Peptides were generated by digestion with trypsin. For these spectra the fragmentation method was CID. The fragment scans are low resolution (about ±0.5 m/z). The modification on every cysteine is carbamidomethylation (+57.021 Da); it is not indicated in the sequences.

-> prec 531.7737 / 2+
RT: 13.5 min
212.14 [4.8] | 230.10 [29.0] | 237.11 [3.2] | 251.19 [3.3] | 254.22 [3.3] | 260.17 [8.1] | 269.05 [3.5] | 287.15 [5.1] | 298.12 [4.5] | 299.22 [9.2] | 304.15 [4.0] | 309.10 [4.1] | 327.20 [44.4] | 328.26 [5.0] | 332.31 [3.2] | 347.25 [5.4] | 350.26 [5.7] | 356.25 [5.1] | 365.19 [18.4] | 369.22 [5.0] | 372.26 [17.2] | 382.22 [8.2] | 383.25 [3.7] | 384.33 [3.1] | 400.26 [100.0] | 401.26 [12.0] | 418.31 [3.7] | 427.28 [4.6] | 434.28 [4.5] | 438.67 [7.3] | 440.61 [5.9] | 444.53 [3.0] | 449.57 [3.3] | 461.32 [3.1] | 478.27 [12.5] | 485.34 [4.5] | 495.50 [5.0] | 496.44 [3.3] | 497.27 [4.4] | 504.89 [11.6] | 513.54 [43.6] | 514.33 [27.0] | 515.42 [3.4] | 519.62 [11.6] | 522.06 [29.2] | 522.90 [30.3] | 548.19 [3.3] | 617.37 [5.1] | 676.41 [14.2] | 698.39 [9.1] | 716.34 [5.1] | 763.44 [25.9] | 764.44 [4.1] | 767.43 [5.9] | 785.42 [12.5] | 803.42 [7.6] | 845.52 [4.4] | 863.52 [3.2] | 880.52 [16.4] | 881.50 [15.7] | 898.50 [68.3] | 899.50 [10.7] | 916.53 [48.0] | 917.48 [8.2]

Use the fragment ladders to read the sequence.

The 2+ precursor ion, m/z 531.7737, has neutral mass 1061.533 Da.

Here is the y series, read from the C-terminus and starting from water plus a proton (19.018):
y2 260.17: +241.15 = a gap consistent with K/Q + L/I
y3 347.25: +87.08 = S
y4 434.28: +87.03 = S
y5 548.19: +113.91 = N
y6 676.41: +128.22 = K/Q
y7 763.44: +87.03 = S
From the end of the y ladder to the whole peptide (MH+): 299.10 = a gap consistent with L/I + W

b series, read from the N-terminus, beginning at a proton (1.007):
b(n) 716.34: +715.33 = a gap, left open
b(n) 803.42: +87.08 = S
b(n) 916.53: +113.11 = L/I
Between the last b ion and the whole peptide (MH+ - H2O): 128.00 = K/Q

The steps fix [299.10]S(K/Q)NSSL(K/Q), where a mass stands for residues that they leave open. Leu and Ile weigh the same, so both are written L.

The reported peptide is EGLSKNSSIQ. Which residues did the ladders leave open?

Gap 299.10 -> EGL (299.148)
The whole peptide comes to 1061.535 Da, against 1061.533 measured.

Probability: 0.99
Annotation:
y2	260.17
y3	347.25
y4	434.28
y5	548.19
y6	676.41
y7	763.44
y7(2+)	382.22
b7	716.34
b8	803.42
b9	916.53
b4-18	369.22
b5-18	497.27
b7-18	698.39
b8-18	785.42
b9-18	898.50
precursor-18(2+)	522.90
y7+i	764.44
b9+i	917.48